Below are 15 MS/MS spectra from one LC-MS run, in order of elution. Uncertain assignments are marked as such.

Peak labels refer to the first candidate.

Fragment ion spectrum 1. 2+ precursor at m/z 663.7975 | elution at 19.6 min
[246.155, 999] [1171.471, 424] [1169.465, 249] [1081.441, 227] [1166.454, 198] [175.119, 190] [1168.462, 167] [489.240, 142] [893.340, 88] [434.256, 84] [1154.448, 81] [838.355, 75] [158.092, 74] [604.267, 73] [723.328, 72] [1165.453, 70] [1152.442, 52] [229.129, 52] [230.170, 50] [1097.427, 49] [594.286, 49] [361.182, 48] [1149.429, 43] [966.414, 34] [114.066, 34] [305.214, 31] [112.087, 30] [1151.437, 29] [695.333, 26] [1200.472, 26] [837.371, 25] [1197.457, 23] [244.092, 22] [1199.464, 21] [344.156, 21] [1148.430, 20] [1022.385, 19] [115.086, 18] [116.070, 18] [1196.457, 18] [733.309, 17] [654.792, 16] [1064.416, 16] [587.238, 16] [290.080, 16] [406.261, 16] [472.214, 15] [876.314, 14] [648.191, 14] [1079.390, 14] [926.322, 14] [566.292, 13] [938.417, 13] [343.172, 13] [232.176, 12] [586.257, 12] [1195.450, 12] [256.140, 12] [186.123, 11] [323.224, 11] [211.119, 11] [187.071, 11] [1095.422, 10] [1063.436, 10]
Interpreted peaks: imm R-NH3 = 112.087; y1-NH3 = 158.092; y1 = 175.119; int. DA = 187.071; y2-NH3 = 229.129; int. N[Deamidated]Q = 244.092; y2 = 246.155; int. C[Carbamidomethyl]E = 290.080; cleaved tag = 305.214; y3-H2O = 343.172; y3-NH3 = 344.156; y3 = 361.182; a1 = 406.261; b1 = 434.256; y4-NH3 = 472.214; y4 = 489.240; a2 = 566.292; y5-H2O = 586.257; y5-NH3 = 587.238; b2 = 594.286; y5 = 604.267; precursor-H2O 2+ = 654.792; a3 = 695.333; b3 = 723.328; y6 = 733.309; b4 = 838.355; y7-NH3 = 876.314; y7 = 893.340; a5 = 938.417; b5 = 966.414; b6-H2O = 1063.436; b6-NH3 = 1064.416; b6 = 1081.441
Match: [TMTpro]-EC[Carbamidomethyl]EN[Deamidated]QDAR
Match probability: 98%
Elemental formula: C45[13C]7H84N14[15N]2O22S
Matched intensity: 59%

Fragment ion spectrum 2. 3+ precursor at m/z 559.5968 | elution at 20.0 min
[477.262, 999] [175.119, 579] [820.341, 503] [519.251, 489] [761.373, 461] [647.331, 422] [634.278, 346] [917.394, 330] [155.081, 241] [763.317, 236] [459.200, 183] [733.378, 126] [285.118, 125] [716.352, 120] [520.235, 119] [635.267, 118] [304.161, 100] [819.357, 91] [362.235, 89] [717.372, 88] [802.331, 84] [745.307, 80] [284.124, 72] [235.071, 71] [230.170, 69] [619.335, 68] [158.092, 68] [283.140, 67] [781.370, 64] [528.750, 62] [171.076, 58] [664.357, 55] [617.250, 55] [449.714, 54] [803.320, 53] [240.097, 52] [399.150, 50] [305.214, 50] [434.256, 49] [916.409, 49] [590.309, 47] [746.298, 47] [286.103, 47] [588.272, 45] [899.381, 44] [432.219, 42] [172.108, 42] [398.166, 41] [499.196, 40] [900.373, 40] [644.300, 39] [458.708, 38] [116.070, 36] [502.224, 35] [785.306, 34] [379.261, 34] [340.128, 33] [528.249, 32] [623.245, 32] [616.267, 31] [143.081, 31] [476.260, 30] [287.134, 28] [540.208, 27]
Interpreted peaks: int. P[Oxidation]G-CO = 143.081; int. PG = 155.081; y1-NH3 = 158.092; int. P[Oxidation]G = 171.076; y1 = 175.119; int. PGQ = 283.140; int. P[Oxidation]GN = 285.118; int. DP[Oxidation]G = 286.103; y2-NH3 = 287.134; y2 = 304.161; cleaved tag = 305.214; b1 = 362.235; int. PGQD = 398.166; y3 = 432.219; y8 2+ = 458.708; b2 = 477.262; y4-NH3 = 502.224; y4 = 519.251; b3 = 590.309; y5-H2O = 616.267; y5-NH3 = 617.250; a4 = 619.335; y5 = 634.278; b4 = 647.331; a5 = 733.378; y6-NH3 = 745.307; b5 = 761.373; y7-NH3 = 802.331; y7 = 819.357; y8-NH3 = 899.381; y8 = 916.409
Match: [TMTpro]-GDP[Oxidation]GNPGQDSQER
Match probability: 90%
Elemental formula: C60[13C]7H106N20[15N]2O28
Matched intensity: 64%

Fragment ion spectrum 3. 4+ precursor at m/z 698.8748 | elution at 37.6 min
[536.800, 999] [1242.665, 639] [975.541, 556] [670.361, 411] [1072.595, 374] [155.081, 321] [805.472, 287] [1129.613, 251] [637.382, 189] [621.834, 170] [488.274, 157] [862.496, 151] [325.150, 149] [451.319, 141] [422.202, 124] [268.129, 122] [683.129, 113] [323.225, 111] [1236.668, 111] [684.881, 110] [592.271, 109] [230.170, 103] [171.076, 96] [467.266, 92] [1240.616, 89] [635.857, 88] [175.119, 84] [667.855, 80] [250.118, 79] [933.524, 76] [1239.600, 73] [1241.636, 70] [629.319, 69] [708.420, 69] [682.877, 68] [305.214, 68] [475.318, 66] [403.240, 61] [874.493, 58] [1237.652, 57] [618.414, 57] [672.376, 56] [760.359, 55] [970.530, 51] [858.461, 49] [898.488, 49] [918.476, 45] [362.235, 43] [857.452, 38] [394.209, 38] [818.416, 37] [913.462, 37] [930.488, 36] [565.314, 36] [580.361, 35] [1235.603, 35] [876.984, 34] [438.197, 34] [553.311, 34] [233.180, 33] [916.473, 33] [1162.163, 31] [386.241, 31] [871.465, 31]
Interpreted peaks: int. GP = 155.081; int. P[Oxidation]G = 171.076; int. GPP[Oxidation] = 268.129; cleaved tag = 305.214; int. GPP[Oxidation]G = 325.150; b1 = 362.235; y5 2+ = 403.240; int. PGPP[Oxidation]G = 422.202; y1 = 451.319; y7 2+ = 488.274; y8 2+ = 536.800; y9 2+ = 565.314; y2 = 580.361; y3 = 637.382; y4 = 708.420; y5 = 805.472; y6 = 862.496; y7 = 975.541; y8 = 1072.595; y9 = 1129.613
Match: [TMTpro]-GETGPAGRPGEVGPPGPP[Oxidation]GPAGEK[TMTpro]
Match probability: 40%

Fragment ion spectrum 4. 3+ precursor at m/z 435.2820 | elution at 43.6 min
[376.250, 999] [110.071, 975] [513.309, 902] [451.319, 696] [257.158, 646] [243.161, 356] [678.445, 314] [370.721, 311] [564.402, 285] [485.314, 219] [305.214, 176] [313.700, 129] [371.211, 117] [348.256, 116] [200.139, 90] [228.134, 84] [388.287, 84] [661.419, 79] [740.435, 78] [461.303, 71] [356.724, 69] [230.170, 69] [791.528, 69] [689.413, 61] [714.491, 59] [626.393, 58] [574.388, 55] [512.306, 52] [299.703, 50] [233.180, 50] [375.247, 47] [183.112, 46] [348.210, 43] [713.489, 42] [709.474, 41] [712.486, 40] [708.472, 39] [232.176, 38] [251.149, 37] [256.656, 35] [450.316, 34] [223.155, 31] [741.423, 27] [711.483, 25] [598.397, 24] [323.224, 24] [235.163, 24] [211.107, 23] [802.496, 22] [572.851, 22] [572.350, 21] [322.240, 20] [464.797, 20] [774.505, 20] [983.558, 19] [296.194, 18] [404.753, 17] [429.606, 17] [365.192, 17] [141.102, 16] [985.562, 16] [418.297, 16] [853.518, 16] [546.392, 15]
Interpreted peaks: imm H = 110.071; int. HL-CO = 223.155; int. AGV = 228.134; int. HL = 251.149; b2 2+ = 257.158; cleaved tag = 305.214; b3 2+ = 313.700; a1 = 348.256; b1 = 376.250; precursor-NH3 3+ = 429.606; y1 = 451.319; y6 2+ = 464.797; a2 = 485.314; b2 = 513.309; a3 = 598.397; b3 = 626.393; y4-NH3 = 661.419; y4 = 678.445; y5-NH3 = 774.505; y5 = 791.528; b6 = 853.518
Match: [TMTpro]-AHLAGVK[TMTpro]
Match probability: 80%

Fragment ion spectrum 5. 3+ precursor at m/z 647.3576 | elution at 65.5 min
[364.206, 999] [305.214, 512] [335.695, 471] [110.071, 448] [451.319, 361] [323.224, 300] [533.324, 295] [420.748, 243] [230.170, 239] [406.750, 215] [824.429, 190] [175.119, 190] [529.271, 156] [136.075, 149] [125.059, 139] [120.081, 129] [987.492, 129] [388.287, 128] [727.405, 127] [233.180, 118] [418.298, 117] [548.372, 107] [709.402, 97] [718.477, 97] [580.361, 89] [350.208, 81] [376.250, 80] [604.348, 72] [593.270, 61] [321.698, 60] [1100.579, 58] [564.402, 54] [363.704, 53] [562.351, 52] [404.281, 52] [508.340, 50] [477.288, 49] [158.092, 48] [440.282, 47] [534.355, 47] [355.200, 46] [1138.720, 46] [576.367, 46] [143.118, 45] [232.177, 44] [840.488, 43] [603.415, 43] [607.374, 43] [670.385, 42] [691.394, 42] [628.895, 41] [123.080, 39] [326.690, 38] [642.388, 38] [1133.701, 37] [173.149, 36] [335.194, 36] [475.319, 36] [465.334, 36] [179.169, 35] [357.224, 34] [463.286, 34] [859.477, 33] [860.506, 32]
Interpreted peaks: imm H = 110.071; imm Y = 136.075; cleaved tag = 305.214; b3-H2O 2+ = 326.690; b3 2+ = 335.695; b4 2+ = 364.206; b1 = 418.298; b5 2+ = 420.748; y1 = 451.319; b6 2+ = 477.288; b2 = 533.324; y2-H2O = 562.351; y2 = 580.361; a3 = 642.388; b3 = 670.385; y3-H2O = 691.394; y3 = 709.402; b4 = 727.405; y4 = 824.429; b5 = 840.488; y5 = 987.492; y6 = 1100.579
Match: [TMTpro]-IN[Deamidated]HGILYDEEK[TMTpro]
Match probability: 99%
Elemental formula: C75[13C]14H140N16[15N]4O27
Matched intensity: 58%

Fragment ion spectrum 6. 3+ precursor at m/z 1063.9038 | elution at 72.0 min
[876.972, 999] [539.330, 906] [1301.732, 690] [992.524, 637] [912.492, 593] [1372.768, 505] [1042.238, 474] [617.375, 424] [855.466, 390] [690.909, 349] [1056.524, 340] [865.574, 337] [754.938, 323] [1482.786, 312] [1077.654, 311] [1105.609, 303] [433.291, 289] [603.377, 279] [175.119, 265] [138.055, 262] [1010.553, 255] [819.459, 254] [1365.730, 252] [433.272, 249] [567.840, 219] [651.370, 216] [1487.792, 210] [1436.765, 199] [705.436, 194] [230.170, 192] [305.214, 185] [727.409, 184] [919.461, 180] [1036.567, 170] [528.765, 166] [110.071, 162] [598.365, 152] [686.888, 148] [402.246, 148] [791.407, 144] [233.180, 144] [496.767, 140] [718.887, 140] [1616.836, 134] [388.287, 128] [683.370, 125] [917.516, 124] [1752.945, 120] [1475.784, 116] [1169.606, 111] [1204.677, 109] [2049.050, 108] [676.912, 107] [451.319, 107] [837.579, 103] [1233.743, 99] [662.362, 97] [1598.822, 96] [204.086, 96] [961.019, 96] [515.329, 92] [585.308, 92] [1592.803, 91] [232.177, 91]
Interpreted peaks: imm H = 110.071; y1 = 175.119; cleaved tag = 305.214; y4 = 402.246; b1 = 433.272; b2 2+ = 433.291; y9-CH4SO 2+ = 496.767; y5 = 515.329; y9 2+ = 528.765; b4 2+ = 539.330; b5 2+ = 567.840; y10 2+ = 585.308; y6-CH4SO = 598.365; b6 2+ = 617.375; y12-CH4SO 2+ = 651.370; y6 = 662.362; y12 2+ = 683.370; y13-CH4SO 2+ = 686.888; b7 2+ = 690.909; y13 2+ = 718.887; y7-CH4SO = 727.409; b8 2+ = 754.938; y7 = 791.407; b9 2+ = 819.459; a2 = 837.579; y8-CH4SO = 855.466; b2 = 865.574; b10 2+ = 876.972; b11 2+ = 912.492; y8 = 919.461; b12 2+ = 961.019; y9-CH4SO = 992.524; b13 2+ = 1010.553; precursor-CH4SO 3+ = 1042.238; y9 = 1056.524; b4 = 1077.654; y10-CH4SO = 1105.609; y10 = 1169.606; y11-CH4SO = 1204.677; b6 = 1233.743; y12-CH4SO = 1301.732; y12 = 1365.730; y13-CH4SO = 1372.768; y13 = 1436.765; y14-CH4SO = 1487.792; y15-CH4SO = 1616.836; b10 = 1752.945
Match: [TMTpro]-QK[TMTpro]PDGVFQEDAPVIHQEM[Oxidation]IGGLR as its M+1 isotope
Match probability: 99%
Elemental formula: C128[13C]14H228N34[15N]4O42S
Matched intensity: 83%

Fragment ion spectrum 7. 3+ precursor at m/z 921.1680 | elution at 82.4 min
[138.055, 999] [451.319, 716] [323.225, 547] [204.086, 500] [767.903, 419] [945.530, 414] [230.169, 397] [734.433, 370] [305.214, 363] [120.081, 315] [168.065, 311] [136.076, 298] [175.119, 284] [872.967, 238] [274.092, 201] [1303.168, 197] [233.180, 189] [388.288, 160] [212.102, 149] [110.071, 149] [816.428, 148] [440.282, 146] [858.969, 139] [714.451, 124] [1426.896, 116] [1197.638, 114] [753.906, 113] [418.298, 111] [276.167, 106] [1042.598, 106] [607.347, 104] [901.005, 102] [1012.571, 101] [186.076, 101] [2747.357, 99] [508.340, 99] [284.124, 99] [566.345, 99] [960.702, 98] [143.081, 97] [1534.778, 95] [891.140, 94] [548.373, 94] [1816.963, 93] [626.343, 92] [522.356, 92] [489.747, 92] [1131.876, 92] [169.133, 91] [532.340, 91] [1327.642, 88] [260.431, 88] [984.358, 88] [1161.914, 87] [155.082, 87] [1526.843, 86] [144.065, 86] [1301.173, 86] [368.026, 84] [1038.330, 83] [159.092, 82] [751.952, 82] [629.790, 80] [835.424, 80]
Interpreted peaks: imm F = 120.081; int. PAD = 284.124; cleaved tag = 305.214; y1 = 451.319; y2 = 566.345; y4 = 734.433; b8 2+ = 767.903; b9 2+ = 816.428; b10 2+ = 872.967; y6 = 945.530; b3 = 1012.571; b8 = 1534.778
Match: [TMTpro]-C[Carbamidomethyl]K[TMTpro]DGFFGNPLAPNPADK[TMTpro] as its M+1 isotope
Match probability: 99%
Elemental formula: C106[13C]21H197N25[15N]6O34S
Matched intensity: 29%

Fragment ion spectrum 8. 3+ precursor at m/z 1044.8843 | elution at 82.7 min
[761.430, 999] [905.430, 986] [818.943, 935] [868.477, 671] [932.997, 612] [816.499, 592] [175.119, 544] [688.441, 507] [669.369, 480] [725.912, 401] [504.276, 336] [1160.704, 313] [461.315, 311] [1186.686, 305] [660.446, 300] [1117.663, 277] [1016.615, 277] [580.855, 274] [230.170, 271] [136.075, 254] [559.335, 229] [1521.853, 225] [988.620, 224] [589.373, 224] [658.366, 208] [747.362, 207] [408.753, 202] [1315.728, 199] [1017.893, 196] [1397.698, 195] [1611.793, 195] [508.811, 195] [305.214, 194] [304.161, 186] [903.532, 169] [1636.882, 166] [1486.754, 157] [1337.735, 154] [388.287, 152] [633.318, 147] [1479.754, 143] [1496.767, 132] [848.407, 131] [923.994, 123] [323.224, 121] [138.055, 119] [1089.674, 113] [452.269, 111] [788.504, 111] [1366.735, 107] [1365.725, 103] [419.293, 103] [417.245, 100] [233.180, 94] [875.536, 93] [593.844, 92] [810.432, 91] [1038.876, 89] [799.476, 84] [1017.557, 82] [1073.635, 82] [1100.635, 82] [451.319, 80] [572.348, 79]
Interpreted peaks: y1 = 175.119; y2 = 304.161; cleaved tag = 305.214; b4 2+ = 408.753; y3 = 417.245; b5 2+ = 452.269; b1 = 461.315; y4 = 504.276; b6 2+ = 508.811; b7 2+ = 559.335; b2-NH3 = 572.348; b2 = 589.373; y5 = 633.318; a3 = 660.446; y9 2+ = 669.369; b3 = 688.441; y10 2+ = 725.912; y6 = 747.362; y11 2+ = 761.430; a4 = 788.504; b4-NH3 = 799.476; y12-NH3 2+ = 810.432; b4 = 816.499; y12 2+ = 818.943; y7 = 848.407; y13 2+ = 868.477; a5 = 875.536; b5 = 903.532; y8 = 905.430; y14-H2O 2+ = 923.994; y14 2+ = 932.997; a6 = 988.620; b6 = 1016.615; precursor-H2O 3+ = 1038.876; a7 = 1089.674; b7-NH3 = 1100.635; b7 = 1117.663; y9 = 1337.735; b9 = 1397.698; b21 2+ = 1479.754; b10 = 1496.767; y11 = 1521.853; b11 = 1611.793; y12 = 1636.882
Match: [TMTpro]-RQVQSLTC[Trioxidation]EVDALK[TMTpro]GTNESLER
Match probability: 90%
Elemental formula: C117[13C]14H224N34[15N]4O47S
Matched intensity: 79%

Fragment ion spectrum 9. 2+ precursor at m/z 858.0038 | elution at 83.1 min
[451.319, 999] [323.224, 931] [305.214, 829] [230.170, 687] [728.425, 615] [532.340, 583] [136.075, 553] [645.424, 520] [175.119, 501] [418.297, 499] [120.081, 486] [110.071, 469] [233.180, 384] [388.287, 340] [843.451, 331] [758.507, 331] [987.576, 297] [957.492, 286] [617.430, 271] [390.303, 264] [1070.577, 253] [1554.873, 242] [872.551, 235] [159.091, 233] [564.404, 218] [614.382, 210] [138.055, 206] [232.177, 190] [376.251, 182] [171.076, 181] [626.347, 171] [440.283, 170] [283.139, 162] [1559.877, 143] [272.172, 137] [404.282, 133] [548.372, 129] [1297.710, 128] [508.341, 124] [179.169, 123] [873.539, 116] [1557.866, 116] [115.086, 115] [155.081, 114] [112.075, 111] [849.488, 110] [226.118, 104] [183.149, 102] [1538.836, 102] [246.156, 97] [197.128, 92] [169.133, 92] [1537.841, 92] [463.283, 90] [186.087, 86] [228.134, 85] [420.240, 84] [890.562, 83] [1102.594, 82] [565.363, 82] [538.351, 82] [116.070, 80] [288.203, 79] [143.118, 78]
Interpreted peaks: imm Y = 136.075; int. NI = 228.134; cleaved tag = 305.214; a1 = 390.303; b1 = 418.297; y1 = 451.319; b2 = 532.340; y2 = 614.382; a3 = 617.430; b3 = 645.424; y3 = 728.425; b4 = 758.507; y4 = 843.451; precursor-NH3 2+ = 849.488; b5 = 872.551; y5 = 957.492; b6 = 987.576; y6 = 1070.577; y8 = 1297.710
Match: [TMTpro]-LNILNN[Deamidated]NYK[TMTpro]
Match probability: 99%
Elemental formula: C65[13C]14H129N15[15N]4O22
Matched intensity: 46%

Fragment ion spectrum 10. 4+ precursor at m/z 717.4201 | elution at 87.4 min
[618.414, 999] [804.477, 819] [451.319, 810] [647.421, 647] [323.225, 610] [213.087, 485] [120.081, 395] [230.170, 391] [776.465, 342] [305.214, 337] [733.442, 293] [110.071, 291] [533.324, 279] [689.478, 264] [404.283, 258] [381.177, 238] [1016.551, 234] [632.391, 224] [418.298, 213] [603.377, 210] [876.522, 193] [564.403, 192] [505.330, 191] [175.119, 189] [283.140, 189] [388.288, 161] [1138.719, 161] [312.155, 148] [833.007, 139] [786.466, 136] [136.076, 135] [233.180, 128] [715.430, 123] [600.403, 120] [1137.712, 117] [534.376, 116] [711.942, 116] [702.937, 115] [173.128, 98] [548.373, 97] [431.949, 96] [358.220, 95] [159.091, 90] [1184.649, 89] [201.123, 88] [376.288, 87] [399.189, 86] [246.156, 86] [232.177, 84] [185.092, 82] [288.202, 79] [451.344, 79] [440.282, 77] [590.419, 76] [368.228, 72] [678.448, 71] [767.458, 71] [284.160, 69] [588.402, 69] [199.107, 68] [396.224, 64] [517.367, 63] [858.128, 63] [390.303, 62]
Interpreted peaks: int. VT-CO = 173.128; int. PD-CO = 185.092; int. VT = 201.123; int. PD = 213.087; cleaved tag = 305.214; int. PDV = 312.155; a1 = 390.303; int. PDVS = 399.189; b1 = 418.298; y6 3+ = 431.949; y1 = 451.319; a2 = 505.330; b2 = 533.324; y2 = 564.403; b3 = 632.391; y6 2+ = 647.421; y7-H2O 2+ = 702.937; y7 2+ = 711.942; b4-H2O = 715.430; b4 = 733.442; y8-H2O 2+ = 767.458; y8 2+ = 776.465; b5-H2O = 786.466; b5 = 804.477; y9 2+ = 833.007; y10 2+ = 876.522; b7 = 1016.551; b9-H2O = 1184.649
Match: [TMTpro]-IDVTAPDVSIEEPE[Methyl]GK[TMTpro]LK[TMTpro]
Match probability: 70%

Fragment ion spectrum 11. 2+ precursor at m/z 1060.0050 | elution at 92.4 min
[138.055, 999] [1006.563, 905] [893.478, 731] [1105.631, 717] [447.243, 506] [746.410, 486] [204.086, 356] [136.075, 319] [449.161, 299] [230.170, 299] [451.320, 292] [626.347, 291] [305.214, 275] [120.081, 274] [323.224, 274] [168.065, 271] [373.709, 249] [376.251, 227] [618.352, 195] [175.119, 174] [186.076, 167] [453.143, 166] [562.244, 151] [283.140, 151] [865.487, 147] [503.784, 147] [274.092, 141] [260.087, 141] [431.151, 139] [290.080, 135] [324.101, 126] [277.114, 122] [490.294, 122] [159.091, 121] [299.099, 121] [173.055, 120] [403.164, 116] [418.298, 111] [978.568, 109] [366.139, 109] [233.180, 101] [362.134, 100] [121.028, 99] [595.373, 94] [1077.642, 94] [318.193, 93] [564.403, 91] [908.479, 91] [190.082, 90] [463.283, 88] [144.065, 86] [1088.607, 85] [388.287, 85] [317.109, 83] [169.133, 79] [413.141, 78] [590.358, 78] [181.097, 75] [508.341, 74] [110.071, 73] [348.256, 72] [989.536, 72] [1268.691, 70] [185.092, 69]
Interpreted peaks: imm F = 120.081; imm Y = 136.075; y2-NH3 = 173.055; y2 = 190.082; y3-NH3 = 260.087; y3 = 277.114; int. C[Carbamidomethyl]E = 290.080; cleaved tag = 305.214; y4-NH3 = 317.109; int. YC[Carbamidomethyl] = 324.101; a1 = 348.256; b1 = 376.251; int. C[Carbamidomethyl]EI = 403.164; y5-H2O = 431.151; y5 = 449.161; int. YC[Carbamidomethyl]E = 453.143; b2 = 490.294; y6 = 562.244; a3 = 590.358; b3 = 618.352; b4 = 746.410; a5 = 865.487; b5 = 893.478; a6 = 978.568; b6-NH3 = 989.536; b6 = 1006.563; a7 = 1077.642; b7-NH3 = 1088.607; b7 = 1105.631; b8 = 1268.691
Match: [TMTpro]-ANQQFLVYC[Carbamidomethyl]EIDGSGN
Match probability: 99%
Elemental formula: C85[13C]7H140N22[15N]2O31S
Matched intensity: 52%
Termini: one end was not made by the enzyme

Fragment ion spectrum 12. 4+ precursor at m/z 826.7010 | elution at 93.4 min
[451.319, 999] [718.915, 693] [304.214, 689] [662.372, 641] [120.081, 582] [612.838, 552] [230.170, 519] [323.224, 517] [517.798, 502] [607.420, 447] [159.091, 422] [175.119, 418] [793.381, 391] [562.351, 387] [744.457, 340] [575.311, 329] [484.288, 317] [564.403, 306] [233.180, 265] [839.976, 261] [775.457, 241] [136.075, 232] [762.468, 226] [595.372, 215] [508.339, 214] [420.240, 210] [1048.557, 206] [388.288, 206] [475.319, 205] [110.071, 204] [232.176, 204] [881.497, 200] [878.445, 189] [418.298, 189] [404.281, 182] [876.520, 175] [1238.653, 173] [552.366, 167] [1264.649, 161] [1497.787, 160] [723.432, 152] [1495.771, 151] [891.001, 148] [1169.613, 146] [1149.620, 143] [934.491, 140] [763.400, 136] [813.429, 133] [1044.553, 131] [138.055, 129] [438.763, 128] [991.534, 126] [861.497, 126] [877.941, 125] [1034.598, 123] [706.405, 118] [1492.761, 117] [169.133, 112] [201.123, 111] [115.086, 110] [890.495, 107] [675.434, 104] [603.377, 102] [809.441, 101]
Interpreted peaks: imm F = 120.081; y1 = 175.119; y2 2+ = 304.214; b1 = 420.240; y5 2+ = 438.763; b3 2+ = 484.288; y7 2+ = 517.798; y8 2+ = 575.311; y2 = 607.420; b5 2+ = 612.838; b6 2+ = 662.372; b7 2+ = 718.915; b8 2+ = 775.457; y12 2+ = 813.429; b9 2+ = 839.976; y5 = 876.520; y13 2+ = 877.941; y13 2+ isotope = 878.445; b10-H2O 2+ = 881.497; b10 2+ = 890.495; b10 2+ isotope = 891.001; y14 2+ = 934.491; y7 = 1034.598; y8 = 1149.620; y9 = 1264.649
Match: [TMTpro]-DK[TMTpro]DQEVLLQ[Deamidated]TFLDDASPGDK[TMTpro]R
Match probability: 99%
Elemental formula: C126[13C]21H238N30[15N]6O48
Matched intensity: 46%

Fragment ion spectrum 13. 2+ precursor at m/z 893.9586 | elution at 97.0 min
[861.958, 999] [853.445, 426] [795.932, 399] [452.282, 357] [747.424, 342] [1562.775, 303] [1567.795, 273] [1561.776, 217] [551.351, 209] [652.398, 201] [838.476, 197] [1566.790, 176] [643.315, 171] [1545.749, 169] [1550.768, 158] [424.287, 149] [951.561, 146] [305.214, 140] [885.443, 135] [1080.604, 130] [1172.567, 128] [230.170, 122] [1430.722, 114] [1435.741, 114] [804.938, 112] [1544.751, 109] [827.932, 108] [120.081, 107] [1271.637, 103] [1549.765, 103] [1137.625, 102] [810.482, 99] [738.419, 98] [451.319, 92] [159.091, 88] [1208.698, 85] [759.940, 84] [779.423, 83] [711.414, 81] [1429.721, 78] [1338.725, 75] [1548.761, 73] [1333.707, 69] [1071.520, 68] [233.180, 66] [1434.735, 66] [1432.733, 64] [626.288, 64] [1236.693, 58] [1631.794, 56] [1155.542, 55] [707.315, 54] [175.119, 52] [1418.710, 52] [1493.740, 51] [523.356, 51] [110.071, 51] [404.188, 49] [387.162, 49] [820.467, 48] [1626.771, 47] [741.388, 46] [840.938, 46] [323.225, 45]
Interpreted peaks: imm F = 120.081; imm W = 159.091; cleaved tag = 305.214; y3-NH3 = 387.162; y3 = 404.188; a1 = 424.287; b1 = 452.282; a2 = 523.356; b2 = 551.351; y6-CH4SO = 643.315; b3 = 652.398; y6 = 707.315; a4 = 810.482; b4-H2O = 820.467; b11 2+ = 827.932; b4 = 838.476; precursor-CH4SO 2+ = 861.958; precursor-NH3 2+ = 885.443; b5 = 951.561; y9-CH4SO = 1071.520; b6 = 1080.604; b7 = 1137.625; y10-CH4SO = 1172.567; a8 = 1208.698; b8 = 1236.693; y11-CH4SO = 1271.637
Match: [TMTpro]-FVTWIEGVM[Oxidation]RN[Deamidated]N
Match probability: 55%
Alternatives: [TMTpro]-FVTWIEGVM[Oxidation]RNN[Deamidated] [45%]

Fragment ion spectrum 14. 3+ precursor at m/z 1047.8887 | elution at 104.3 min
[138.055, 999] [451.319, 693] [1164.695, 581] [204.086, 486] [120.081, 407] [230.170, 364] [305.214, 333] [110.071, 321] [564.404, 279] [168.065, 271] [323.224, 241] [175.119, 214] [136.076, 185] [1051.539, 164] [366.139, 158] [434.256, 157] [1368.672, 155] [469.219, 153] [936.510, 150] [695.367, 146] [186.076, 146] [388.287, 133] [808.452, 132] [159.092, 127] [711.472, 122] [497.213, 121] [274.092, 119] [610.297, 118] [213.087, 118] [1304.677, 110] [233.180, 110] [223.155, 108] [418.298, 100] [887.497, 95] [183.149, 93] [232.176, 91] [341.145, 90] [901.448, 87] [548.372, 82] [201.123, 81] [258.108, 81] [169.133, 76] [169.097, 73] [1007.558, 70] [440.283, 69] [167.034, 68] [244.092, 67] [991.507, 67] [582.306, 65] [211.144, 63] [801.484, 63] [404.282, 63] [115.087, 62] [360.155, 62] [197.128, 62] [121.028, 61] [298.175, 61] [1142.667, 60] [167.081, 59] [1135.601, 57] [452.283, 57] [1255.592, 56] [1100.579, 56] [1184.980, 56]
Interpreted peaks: imm H = 110.071; imm F = 120.081; cleaved tag = 305.214; int. PEN = 341.145; int. PDF = 360.155; b1 = 434.256; y1 = 451.319; int. PDFH = 497.213; y2 = 564.404; int. PDFHI = 610.297; b3 = 695.367; y3 = 711.472; b4 = 808.452; y12 2+ = 887.497; b5 = 936.510; b6 = 1051.539; y7 = 1164.695; b8 = 1255.592; b9-CH4SO = 1304.677; b9 = 1368.672
Match: [TMTpro]-EFNLQN[Deamidated]M[Oxidation]GLPDFHIPENLFLK[TMTpro]
Match probability: 98%
Elemental formula: C133[13C]14H223N29[15N]4O40S
Matched intensity: 42%

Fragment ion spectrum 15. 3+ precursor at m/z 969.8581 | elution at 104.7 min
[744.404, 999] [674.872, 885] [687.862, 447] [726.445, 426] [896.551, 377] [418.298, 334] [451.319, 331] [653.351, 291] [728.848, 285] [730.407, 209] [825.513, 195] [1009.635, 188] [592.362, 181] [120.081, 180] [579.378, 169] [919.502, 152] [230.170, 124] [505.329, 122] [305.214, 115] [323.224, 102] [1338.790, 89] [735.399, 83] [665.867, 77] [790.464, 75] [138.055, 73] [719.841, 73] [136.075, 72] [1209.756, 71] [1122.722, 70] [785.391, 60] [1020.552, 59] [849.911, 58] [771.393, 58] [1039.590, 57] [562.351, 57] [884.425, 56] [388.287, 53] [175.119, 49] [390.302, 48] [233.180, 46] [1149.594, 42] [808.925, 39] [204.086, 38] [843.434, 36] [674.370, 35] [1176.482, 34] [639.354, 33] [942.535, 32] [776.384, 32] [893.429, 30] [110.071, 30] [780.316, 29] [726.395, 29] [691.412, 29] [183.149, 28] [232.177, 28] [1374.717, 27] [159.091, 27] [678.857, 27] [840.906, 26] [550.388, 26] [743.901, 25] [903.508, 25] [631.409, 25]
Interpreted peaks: imm F = 120.081; cleaved tag = 305.214; a1 = 390.302; b1 = 418.298; y1 = 451.319; b2 = 505.329; y2-NH3 = 562.351; y2 = 579.378; b3 = 592.362; b9 2+ = 653.351; b10-H2O 2+ = 719.841; y3 = 726.445; b10 2+ = 728.848; b11-H2O 2+ = 776.384; b11 2+ = 785.391; b5 = 790.464; y4 = 825.513; b12-H2O 2+ = 840.906; b12 2+ = 849.911; b13-H2O 2+ = 884.425; b13 2+ = 893.429; y5 = 896.551; b6 = 919.502; y6 = 1009.635; b7 = 1020.552; y7 = 1122.722; b8 = 1149.594; y8 = 1209.756; y9 = 1338.790
Match: [TMTpro]-ISSPTETERC[Trioxidation]IESLIAVFQK[TMTpro]
Match probability: 90%
Elemental formula: C114[13C]14H213N27[15N]4O42S
Matched intensity: 52%

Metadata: The sample is from Homo sapiens. The protease here was trypsin. Peptides were fragmented with HCD and the spectra were recorded on Orbitrap Exploris 480.